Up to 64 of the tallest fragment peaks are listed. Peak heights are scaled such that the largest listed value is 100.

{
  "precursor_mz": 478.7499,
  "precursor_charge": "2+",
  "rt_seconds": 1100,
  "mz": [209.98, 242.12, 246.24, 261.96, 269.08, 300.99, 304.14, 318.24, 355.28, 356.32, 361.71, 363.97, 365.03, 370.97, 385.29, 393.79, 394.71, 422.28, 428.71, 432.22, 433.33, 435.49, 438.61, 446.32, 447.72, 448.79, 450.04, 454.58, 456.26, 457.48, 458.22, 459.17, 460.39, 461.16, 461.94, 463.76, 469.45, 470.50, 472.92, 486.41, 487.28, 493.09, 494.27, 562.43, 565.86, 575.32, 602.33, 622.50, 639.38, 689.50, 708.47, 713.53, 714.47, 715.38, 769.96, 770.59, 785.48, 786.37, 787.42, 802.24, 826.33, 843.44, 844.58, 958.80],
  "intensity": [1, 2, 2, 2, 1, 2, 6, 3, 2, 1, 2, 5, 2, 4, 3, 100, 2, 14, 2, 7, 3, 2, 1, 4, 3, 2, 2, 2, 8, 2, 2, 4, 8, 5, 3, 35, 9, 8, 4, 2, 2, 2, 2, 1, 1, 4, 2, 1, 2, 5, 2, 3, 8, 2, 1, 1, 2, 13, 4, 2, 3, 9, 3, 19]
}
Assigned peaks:
318.24 y2
393.79 y6^2
422.28 y7^2
446.32 y3
469.45 p-18^2
494.27 b5-17
575.32 y4
689.50 y5
786.37 y6
787.42 y6 isotope
826.33 y7-17
843.44 y7
844.58 y7 isotope
Assignment: LGPNEQYK[Label:13C(6)15N(2)]
How sure: 99%
Monoisotopic mass: 955.4854 Da | Error: -0.2 ppm | Backbone bonds with an ion: 6 of 7 | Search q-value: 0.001 | Organism: Mus musculus | Order taken from the database: Y7-K8

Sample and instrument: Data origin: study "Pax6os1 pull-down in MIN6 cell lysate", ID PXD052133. Sample origin: Mus musculus. The peptides come from proteins digested with trypsin. Mass spectrometer: Orbitrap Fusion. Fragmentation method: CID. Fragments were measured at unit resolution, so match them within 0.5 m/z.